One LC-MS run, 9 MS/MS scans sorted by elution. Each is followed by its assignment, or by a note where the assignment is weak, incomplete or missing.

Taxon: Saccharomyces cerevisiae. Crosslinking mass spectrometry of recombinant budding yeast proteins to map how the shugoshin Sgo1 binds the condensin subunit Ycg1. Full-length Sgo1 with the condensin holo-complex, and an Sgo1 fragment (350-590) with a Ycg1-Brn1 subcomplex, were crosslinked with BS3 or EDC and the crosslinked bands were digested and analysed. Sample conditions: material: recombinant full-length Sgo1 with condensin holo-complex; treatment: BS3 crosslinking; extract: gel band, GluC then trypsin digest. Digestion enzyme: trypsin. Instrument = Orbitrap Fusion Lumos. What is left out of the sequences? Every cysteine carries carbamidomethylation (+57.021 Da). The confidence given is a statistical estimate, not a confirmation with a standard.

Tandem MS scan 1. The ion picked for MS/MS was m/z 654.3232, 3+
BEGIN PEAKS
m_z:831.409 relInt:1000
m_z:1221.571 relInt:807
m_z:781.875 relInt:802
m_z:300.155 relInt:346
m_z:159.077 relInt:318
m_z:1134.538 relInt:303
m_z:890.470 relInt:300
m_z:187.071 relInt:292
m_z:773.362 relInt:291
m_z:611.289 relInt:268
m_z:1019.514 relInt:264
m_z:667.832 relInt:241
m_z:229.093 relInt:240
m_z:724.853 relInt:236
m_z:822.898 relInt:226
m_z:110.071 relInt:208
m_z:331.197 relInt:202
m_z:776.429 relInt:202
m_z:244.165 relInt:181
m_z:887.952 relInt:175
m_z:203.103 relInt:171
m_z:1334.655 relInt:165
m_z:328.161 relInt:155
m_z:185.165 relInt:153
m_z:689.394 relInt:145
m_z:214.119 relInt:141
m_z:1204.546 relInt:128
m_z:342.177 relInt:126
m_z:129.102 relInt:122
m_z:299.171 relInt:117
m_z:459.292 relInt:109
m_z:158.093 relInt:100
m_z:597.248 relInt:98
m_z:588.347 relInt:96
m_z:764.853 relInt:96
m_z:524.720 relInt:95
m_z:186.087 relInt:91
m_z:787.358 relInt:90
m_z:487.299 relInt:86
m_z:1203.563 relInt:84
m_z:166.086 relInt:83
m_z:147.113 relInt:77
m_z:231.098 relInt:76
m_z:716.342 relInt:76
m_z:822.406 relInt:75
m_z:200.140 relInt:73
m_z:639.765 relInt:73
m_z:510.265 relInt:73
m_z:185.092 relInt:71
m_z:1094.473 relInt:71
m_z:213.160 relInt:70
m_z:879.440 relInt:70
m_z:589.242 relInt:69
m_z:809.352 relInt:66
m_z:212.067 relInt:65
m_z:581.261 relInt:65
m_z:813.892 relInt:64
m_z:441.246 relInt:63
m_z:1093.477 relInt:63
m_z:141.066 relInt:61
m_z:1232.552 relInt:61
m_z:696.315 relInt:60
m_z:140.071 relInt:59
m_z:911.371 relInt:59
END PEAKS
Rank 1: N(deam)AIVNNLSDENSTTRPSK
Probability correct: 0.95
Other possibilities: -
Formula: C79H133N25O33 | Precursor error: -1.0 ppm | Protein's organism: Saccharomyces cerevisiae | Neutral mass: 1959.948 Da
Ions assigned:
129.102 y1-H2O
147.113 y1
159.077 a2
185.092 internal-PS
185.165 internal-IV-CO
187.071 b2
203.103 internal-TT
213.160 internal-IV
214.119 internal-VN
229.093 internal-NN
300.155 b3
328.161 internal-VNN
331.197 y3
342.177 internal-NNL
441.246 internal-IVNN
487.299 y4
510.265 y9^2
588.347 y5
611.289 y11^2
667.832 y12^2
689.394 y6
716.342 y13-NH3^2
724.853 y13^2
773.362 y14-NH3^2
776.429 y7
781.875 y14^2
822.406 y15-H2O^2
822.898 y15-NH3^2
831.409 y15^2
879.440 y16-NH3^2
887.952 y16^2
890.470 y8
1019.514 y9
1134.538 y10
1203.563 y11-H2O
1204.546 y11-NH3
1221.571 y11
1334.655 y12

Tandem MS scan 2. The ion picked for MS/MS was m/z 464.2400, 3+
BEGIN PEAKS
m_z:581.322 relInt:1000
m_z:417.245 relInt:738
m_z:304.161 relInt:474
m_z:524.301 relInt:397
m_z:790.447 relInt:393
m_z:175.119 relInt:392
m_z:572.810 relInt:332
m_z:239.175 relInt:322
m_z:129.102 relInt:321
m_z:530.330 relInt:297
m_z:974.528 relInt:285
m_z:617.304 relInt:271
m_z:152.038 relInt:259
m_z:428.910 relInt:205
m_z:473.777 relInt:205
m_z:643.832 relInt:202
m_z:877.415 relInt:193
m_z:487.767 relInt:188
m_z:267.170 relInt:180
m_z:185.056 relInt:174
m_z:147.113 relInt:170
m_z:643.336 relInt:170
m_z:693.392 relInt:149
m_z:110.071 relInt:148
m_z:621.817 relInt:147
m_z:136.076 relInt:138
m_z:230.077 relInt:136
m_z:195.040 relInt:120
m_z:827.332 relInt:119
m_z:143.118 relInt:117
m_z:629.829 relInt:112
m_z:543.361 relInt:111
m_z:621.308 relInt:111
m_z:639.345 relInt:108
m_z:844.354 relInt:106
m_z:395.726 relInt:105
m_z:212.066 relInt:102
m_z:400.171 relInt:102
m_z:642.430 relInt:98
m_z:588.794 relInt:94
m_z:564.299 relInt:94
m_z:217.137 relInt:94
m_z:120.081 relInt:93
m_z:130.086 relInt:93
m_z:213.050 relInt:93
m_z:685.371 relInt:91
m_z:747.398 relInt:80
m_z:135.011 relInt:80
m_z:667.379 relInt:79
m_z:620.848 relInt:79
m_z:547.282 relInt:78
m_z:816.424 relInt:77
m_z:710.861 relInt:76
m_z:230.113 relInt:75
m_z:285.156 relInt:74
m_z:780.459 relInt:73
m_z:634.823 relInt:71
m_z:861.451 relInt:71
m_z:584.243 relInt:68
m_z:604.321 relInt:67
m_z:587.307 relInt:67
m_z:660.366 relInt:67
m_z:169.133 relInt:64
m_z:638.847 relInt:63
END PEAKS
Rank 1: DNNTRPYILER
Probability correct: 0.99
Other possibilities: -
Formula: C59H95N19O20 | Precursor error: -1.4 ppm | Protein's organism: Saccharomyces cerevisiae | Neutral mass: 1389.698 Da
Ions assigned:
136.076 imm. Y
175.119 y1
212.066 b2-H2O
213.050 b2-NH3
230.077 b2
304.161 y2
395.726 y6^2
417.245 y3
473.777 y7^2
524.301 y8^2
530.330 y4
572.810 y9-NH3^2
581.322 y9^2
584.243 b5-NH3
629.829 y10-NH3^2
693.392 y5
790.447 y6
844.354 b7-NH3

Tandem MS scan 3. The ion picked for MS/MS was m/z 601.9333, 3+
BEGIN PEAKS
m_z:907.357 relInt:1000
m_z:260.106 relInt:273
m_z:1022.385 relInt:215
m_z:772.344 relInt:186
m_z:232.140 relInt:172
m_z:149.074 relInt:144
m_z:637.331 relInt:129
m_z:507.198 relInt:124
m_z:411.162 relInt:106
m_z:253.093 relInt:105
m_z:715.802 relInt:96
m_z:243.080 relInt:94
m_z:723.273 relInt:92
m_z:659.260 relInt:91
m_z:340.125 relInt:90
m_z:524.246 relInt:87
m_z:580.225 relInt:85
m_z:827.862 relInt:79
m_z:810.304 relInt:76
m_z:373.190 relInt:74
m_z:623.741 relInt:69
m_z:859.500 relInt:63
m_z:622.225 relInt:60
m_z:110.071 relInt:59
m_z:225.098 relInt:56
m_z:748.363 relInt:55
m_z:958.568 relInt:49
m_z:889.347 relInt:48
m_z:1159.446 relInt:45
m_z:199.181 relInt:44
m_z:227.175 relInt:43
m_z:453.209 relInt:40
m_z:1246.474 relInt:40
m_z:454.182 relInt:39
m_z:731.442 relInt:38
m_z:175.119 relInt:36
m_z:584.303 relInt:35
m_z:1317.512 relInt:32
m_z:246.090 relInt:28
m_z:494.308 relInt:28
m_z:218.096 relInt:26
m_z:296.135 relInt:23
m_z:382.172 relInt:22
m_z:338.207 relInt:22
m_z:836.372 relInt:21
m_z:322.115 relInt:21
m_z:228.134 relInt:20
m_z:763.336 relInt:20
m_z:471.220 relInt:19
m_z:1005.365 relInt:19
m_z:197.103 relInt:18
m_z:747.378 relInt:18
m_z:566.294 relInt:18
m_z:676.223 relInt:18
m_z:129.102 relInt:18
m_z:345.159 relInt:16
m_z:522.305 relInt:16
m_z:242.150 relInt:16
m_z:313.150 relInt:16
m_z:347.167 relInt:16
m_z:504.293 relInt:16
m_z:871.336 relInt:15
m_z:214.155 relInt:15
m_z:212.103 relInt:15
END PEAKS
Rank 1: MQLLASHDPSTDCDGR selected as M+1
Probability correct: 0.99
Other possibilities: -
Formula: C71H115N23O28S2 | Protein's organism: Saccharomyces cerevisiae | Neutral mass: 1802.778 Da (M+1 peak)
Ions assigned:
110.071 imm. H
175.119 y1
197.103 internal-SH-CO
199.181 internal-LL-CO
214.155 internal-QL-CO
225.098 internal-SH
227.175 internal-LL
232.140 y2
242.150 internal-QL
243.080 b2-NH3
253.093 internal-HD
260.106 b2
296.135 internal-ASH
322.115 internal-SHD-H2O
340.125 internal-SHD
347.167 y3
373.190 b3
411.162 internal-ASHD
454.182 y8^2
507.198 y4
580.225 y10^2
622.225 y5
623.741 y11^2
659.260 y12^2
676.223 internal-PSTDCD
715.802 y13^2
723.273 y6
763.336 y14-H2O^2
772.344 y14^2
810.304 y7
827.862 y15-NH3^2
836.372 y15^2
889.347 y8-H2O
907.357 y8
1005.365 y9-NH3
1022.385 y9
1159.446 y10
1246.474 y11
1317.512 y12

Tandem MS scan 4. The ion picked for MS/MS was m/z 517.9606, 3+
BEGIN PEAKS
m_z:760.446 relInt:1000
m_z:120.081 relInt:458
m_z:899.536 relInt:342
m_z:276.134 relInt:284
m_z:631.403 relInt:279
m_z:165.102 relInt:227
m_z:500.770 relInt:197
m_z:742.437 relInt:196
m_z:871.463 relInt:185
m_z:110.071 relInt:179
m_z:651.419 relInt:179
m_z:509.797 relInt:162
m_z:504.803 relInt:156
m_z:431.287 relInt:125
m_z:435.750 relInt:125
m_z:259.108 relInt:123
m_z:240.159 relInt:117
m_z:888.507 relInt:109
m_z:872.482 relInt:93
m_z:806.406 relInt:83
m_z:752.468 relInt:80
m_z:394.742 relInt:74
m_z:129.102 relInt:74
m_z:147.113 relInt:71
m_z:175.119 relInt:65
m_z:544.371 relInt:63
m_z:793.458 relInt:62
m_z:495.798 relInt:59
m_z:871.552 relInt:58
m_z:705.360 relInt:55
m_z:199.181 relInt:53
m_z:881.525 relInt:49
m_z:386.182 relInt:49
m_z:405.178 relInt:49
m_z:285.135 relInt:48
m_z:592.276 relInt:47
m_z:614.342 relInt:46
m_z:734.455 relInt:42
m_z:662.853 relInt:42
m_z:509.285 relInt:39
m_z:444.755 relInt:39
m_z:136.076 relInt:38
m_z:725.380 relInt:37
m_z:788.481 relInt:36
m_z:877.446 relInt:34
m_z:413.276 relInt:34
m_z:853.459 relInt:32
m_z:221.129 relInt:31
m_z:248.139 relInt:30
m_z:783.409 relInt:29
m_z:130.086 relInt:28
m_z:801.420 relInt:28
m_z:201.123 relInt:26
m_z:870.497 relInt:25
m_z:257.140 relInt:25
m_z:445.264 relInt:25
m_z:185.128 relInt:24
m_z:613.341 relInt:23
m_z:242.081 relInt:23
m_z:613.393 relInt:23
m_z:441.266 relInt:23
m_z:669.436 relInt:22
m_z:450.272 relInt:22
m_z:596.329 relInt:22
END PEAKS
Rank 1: LLKNEGIDLDHKR selected as M+1
Probability correct: 0.40
Other possibilities: -
Neutral mass: 1550.860 Da (M+1 peak)
Ions assigned:
110.071 imm. H
175.119 y1
199.181 a2
662.853 y11^2
783.409 y6

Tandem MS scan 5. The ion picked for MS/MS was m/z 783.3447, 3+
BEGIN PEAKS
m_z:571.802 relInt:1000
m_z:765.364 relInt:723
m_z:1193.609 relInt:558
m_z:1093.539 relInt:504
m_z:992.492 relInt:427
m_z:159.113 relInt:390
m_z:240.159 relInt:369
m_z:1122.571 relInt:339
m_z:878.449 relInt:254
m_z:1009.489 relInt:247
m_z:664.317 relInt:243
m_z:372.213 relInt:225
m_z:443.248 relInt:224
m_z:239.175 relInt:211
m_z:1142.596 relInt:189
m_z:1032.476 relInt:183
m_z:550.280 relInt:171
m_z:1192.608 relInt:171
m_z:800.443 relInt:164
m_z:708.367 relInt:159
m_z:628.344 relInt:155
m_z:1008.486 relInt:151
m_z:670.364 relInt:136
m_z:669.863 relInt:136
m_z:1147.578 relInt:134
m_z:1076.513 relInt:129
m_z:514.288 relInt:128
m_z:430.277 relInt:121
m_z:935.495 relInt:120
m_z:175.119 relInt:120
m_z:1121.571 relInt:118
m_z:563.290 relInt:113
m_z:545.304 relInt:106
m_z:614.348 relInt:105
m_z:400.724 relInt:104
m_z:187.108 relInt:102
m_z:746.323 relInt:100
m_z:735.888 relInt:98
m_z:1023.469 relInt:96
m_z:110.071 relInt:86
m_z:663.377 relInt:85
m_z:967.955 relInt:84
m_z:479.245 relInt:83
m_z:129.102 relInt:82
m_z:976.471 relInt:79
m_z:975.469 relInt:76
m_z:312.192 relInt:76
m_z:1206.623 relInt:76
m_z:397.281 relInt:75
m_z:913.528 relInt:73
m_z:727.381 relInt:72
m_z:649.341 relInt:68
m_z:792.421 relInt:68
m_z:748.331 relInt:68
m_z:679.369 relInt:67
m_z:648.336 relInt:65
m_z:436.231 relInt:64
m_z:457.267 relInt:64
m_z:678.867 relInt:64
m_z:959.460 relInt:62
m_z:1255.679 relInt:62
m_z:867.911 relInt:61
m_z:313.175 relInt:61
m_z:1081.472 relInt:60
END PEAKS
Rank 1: SVESDLHEHS(ph)PDNLYDLAAR
Probability correct: 0.75
Other possibilities: SVES(ph)DLHEHSPDNLYDLAAR, probability 0.10
Protein's organism: Saccharomyces cerevisiae | Neutral mass: 2347.012 Da
Ions assigned under the best match:
110.071 imm. H
159.113 a2
175.119 y1
187.108 b2
430.277 y4
545.304 y5
708.367 y6
935.495 y8
967.955 y17-H3PO4^2
1032.476 y18-H3PO4^2
1081.472 y18^2
1147.578 y10

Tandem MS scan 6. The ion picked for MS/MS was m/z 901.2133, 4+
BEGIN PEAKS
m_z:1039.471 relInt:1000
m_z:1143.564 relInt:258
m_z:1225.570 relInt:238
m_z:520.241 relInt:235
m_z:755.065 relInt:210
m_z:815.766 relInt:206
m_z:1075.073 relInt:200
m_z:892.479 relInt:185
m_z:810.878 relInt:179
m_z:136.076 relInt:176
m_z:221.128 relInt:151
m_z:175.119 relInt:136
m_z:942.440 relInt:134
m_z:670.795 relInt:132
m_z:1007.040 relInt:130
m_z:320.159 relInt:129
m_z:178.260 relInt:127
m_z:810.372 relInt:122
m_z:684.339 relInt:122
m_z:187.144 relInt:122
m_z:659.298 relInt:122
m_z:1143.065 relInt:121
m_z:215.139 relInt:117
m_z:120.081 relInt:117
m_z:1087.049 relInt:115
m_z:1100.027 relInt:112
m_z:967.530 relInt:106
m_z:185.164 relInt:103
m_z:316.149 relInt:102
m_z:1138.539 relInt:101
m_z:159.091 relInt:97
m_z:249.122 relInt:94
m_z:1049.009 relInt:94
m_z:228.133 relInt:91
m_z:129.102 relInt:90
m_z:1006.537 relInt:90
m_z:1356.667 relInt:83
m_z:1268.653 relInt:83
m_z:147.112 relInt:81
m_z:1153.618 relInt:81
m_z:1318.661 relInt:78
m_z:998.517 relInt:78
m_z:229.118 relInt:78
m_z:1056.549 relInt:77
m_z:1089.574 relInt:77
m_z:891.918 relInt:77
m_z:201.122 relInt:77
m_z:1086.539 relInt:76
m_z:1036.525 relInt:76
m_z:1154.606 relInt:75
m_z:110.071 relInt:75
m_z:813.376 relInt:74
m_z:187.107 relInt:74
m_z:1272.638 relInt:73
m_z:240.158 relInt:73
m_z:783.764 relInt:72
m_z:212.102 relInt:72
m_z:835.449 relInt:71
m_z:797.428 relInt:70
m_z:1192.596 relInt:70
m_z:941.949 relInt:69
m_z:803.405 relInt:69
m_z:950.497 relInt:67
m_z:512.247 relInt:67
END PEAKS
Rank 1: TFAVQHLGLWYITIRPDHNISVPEETYSWK selected as M+1
Probability correct: 0.99
Other possibilities: -
Formula: C169H246N42O46 | Protein's organism: Saccharomyces cerevisiae | Neutral mass: 3600.824 Da (M+1 peak)
Ions assigned:
110.071 imm. H
120.081 imm. F
129.102 y1-H2O
136.076 imm. Y
147.112 y1
159.091 imm. W
187.107 internal-SV
187.144 internal-IT-CO
201.122 internal-IS
215.139 internal-IT
221.128 a2
228.133 internal-VQ
249.122 b2
320.159 b3
520.241 y8^2
684.339 b6
755.065 b19^3
797.428 b7
813.376 y6
950.497 b9-NH3
967.530 b9
1006.537 b17^2
1007.040 b17^2 M+1
1039.471 y8
1075.073 b18^2
1086.539 y18^2
1087.049 y18^2 M+1
1138.539 y9
1143.065 y19^2
1143.564 y19^2 M+1
1153.618 b10
1225.570 y10

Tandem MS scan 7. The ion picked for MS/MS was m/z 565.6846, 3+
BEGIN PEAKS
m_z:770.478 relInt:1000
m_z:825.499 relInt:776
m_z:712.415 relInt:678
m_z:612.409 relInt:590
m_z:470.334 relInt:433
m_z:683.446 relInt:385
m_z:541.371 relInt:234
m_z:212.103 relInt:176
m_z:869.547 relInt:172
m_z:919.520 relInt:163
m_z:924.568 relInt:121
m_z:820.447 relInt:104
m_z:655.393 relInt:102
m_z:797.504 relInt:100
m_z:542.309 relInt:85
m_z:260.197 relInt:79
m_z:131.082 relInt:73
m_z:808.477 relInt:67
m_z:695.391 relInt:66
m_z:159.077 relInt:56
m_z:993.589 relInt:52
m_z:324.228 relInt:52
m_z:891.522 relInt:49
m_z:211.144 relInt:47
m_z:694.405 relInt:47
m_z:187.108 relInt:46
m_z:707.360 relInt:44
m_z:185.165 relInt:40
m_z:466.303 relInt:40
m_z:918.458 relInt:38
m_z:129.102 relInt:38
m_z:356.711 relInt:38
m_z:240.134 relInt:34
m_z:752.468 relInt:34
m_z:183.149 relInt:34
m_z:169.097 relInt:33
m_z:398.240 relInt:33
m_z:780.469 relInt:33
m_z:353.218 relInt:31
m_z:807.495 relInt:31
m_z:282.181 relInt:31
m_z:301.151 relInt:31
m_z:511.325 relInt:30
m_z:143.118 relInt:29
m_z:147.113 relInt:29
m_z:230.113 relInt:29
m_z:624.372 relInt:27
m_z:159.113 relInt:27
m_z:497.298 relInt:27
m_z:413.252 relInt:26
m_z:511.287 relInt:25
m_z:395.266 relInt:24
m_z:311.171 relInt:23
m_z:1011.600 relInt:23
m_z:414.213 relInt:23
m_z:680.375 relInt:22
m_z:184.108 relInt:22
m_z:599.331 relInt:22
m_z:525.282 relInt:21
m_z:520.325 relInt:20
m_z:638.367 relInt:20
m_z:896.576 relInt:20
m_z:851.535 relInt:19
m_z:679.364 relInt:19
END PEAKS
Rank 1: KWNLLGIVSAAAPILK selected as M+1
Probability correct: 0.99
Other possibilities: -
Formula: C81H136N20O19 | Protein's organism: Saccharomyces cerevisiae | Neutral mass: 1694.032 Da (M+1 peak)
Ions assigned:
129.102 y1-H2O
131.082 internal-SA-CO
147.113 y1
159.077 internal-SA
159.113 internal-VS-CO
169.097 internal-AP
183.149 internal-PI-CO
187.108 internal-VS
211.144 internal-PI
212.103 internal-SAA-H2O
230.113 internal-SAA
240.134 internal-AAP
260.197 y2
282.181 internal-API
301.151 internal-SAAA
311.171 internal-AAAP
324.228 internal-PIL
353.218 internal-AAPI
356.711 b6^2
395.266 internal-APIL
398.240 internal-NLLG
413.252 b7^2
414.213 internal-WNL
470.334 y4
497.298 b9-H2O^2
511.325 y11-H2O^2
520.325 y11^2
525.282 b4-NH3
541.371 y5
542.309 b4
612.409 y6
638.367 b5-NH3
655.393 b5
683.446 y7
694.405 b6-H2O
695.391 b6-NH3
712.415 b6
752.468 y8-H2O
770.478 y8
797.504 a7
807.495 b7-H2O
808.477 b7-NH3
825.499 b7
851.535 y9-H2O
869.547 y9
896.576 a8
924.568 b8
993.589 b9-H2O
1011.600 b9

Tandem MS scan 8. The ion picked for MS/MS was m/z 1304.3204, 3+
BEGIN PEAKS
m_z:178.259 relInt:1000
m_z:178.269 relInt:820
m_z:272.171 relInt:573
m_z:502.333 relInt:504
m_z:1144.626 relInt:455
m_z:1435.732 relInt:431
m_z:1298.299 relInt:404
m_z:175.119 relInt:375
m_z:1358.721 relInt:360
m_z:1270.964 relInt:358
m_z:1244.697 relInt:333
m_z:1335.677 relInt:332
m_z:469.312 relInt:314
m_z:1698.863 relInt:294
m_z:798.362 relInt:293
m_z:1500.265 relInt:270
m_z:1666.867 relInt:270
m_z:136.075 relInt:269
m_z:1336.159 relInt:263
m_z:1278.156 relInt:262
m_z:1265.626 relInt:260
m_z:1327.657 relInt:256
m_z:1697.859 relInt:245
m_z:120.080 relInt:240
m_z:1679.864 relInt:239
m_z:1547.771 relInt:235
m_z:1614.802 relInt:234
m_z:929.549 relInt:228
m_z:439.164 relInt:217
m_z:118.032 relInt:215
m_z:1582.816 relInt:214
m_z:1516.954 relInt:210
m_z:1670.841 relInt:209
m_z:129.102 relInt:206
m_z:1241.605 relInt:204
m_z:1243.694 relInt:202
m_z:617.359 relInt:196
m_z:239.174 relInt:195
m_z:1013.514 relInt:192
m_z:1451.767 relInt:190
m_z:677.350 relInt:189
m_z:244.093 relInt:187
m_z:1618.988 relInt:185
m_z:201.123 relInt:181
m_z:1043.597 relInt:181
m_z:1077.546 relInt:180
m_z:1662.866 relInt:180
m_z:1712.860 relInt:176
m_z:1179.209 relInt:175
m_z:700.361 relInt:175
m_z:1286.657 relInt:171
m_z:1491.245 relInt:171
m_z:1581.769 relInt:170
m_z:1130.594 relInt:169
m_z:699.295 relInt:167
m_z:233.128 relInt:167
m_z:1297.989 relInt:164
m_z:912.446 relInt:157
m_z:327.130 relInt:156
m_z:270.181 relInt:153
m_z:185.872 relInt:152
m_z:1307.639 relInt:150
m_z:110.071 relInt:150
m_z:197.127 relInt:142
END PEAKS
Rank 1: VPDNGSLDIESLDSSLIENTLN(deam)SHDVTNQALDIITR selected as M+1
Probability correct: 0.75
Other possibilities: VPDNGSLDIESLDSSLIEN(deam)TLNSHDVTNQALDIITR selected as M+1, probability 0.15
Protein's organism: Saccharomyces cerevisiae | Neutral mass: 3909.939 Da (M+1 peak)
Ions assigned under the best match:
110.071 imm. H
175.119 y1
197.127 b2
327.130 internal-PDN
502.333 y4
617.359 y5
798.362 b8
929.549 y8
1013.514 y18^2
1043.597 y9
1144.626 y10
1243.694 y11
1244.697 y11 M+1
1278.156 y23^2
1297.989 precursor-H2O^3
1298.299 precursor-NH3^3
1335.677 y24^2
1358.721 y12
1435.732 y26^2
1491.245 y27-H2O^2
1500.265 y27^2
1547.771 y28-H2O^2
1581.769 b30-H2O^2
1582.816 y14
1670.841 y30^2
1679.864 y15-H2O
1697.859 y15
1698.863 y15 M+1

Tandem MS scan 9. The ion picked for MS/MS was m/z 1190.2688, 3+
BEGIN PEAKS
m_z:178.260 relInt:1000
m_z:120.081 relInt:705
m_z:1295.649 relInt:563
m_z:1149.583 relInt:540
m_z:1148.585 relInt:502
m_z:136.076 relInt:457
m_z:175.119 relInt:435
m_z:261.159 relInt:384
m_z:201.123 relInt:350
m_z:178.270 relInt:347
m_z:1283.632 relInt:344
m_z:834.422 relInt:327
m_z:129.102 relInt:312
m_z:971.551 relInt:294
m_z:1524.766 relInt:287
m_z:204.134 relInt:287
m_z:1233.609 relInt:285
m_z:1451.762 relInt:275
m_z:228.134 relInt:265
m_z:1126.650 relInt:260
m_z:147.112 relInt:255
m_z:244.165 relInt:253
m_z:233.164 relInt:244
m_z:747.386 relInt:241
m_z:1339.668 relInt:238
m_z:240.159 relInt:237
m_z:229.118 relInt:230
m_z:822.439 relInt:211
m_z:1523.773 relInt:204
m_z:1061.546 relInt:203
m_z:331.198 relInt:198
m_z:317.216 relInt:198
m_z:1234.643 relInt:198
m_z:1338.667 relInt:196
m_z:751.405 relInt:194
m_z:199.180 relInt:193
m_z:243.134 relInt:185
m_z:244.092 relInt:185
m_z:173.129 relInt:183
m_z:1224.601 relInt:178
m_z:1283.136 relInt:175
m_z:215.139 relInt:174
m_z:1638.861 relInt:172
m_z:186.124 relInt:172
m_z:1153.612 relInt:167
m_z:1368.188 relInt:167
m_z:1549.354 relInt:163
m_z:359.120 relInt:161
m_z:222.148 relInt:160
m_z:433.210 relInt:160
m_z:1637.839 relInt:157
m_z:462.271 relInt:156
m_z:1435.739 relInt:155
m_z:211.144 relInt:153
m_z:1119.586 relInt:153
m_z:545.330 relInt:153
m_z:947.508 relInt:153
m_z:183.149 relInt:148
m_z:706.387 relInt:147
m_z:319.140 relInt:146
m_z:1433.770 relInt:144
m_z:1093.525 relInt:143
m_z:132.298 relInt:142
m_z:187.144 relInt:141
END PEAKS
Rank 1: LFFTELASKDN(deam)AIYNGFIDIFSNLSSDDLLGK
Probability correct: 0.60
Other possibilities: LFFTELASKDNAIYNGFIDIFSNLSSDDLLGK selected as M+1, probability 0.25
Protein's organism: Saccharomyces cerevisiae | Neutral mass: 3567.785 Da
Ions assigned under the best match:
120.081 imm. F
129.102 y1-H2O
136.076 imm. Y
147.112 y1
186.124 y2-H2O
204.134 y2
233.164 a2
261.159 b2
317.216 y3
319.140 internal-NGF
433.210 internal-GFID
545.330 y5
747.386 y7
751.405 b6
822.439 b7
834.422 y8
947.508 y9
1061.546 y10
1148.585 y11
1149.583 y11 M+1
1295.649 y12
1338.667 b12
1339.668 b12 M+1
1368.188 b24^2
1451.762 b13
1523.773 y14
1524.766 y14 M+1